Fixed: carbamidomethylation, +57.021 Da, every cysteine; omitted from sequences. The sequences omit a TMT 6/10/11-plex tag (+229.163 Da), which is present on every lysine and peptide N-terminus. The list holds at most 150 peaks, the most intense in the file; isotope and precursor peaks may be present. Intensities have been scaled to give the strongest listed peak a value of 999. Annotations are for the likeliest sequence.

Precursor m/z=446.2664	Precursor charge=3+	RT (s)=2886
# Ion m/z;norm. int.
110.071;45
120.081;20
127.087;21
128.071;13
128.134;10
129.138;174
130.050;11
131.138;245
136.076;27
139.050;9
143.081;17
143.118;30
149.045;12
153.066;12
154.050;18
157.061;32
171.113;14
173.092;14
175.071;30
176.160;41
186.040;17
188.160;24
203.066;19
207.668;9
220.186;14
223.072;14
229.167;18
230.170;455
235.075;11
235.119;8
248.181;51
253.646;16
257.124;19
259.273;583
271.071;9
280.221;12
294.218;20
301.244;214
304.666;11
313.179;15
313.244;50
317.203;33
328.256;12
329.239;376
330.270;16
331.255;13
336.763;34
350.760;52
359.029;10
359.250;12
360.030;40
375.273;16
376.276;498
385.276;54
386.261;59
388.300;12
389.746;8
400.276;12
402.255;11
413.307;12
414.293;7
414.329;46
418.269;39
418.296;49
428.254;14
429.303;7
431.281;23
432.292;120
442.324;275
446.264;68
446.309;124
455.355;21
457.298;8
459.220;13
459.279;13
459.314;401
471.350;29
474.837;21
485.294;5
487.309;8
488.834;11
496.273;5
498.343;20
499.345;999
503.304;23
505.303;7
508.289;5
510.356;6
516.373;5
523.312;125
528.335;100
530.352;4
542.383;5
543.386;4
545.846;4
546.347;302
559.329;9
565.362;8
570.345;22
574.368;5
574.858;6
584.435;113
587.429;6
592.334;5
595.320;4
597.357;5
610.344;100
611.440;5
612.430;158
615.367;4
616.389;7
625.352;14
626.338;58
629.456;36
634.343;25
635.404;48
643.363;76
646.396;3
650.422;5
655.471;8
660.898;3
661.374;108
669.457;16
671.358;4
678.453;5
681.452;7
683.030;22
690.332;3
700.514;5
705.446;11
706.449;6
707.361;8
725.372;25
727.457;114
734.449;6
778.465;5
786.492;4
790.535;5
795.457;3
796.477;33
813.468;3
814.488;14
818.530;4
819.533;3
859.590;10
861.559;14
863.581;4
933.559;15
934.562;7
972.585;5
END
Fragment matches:
y1: 376.28
y2: 523.31
y3: 610.34
y4: 725.37
b1: 329.24
b2: 442.32
b3: 499.35
b4: 612.43
b5: 727.46
b6: 814.49
y1-17: 359.25
y2-64: 459.31
y2-18: 505.30
y2-17^2: 253.65
y3-64: 546.35
y3-18: 592.33
y4-64: 661.37
y4-18: 707.36
y7-17^2: 496.27
b6-18: 796.48
a1: 301.24
a2: 414.33
a3: 471.35
a4: 584.44
a6: 786.49
internal IG-28: 143.12
internal IG: 171.11
internal N(+0.98)S-28: 175.07
internal N(+0.98)S: 203.07
internal SM(+15.99): 235.08
whole tag: 230.17
tag reporter: 128.13
tag reporter: 129.14
tag reporter: 131.14
First choice: VIGIN(+0.98)SM(+15.99)K
Certainty: very high, 99%
Modified residues: deamidation on N5 and oxidation on M7
Monoisotopic mass: 1335.7838 Da
Intensity explained: 64%
Backbone bonds with an ion: 7 of 7
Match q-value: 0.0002
Protein's organism: Bacillus subtilis
Measured neutral mass: 1335.777 Da
Stretches of unproven order: none

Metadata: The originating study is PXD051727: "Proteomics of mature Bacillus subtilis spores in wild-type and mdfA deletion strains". Taxonomy: Bacillus subtilis PY79. Experimental condition: strain: PY79; material: mature spores; extract: high pH reversed-phase peptide fraction; fraction: 5. Digestion enzyme: trypsin. Spectrometer: Orbitrap Fusion.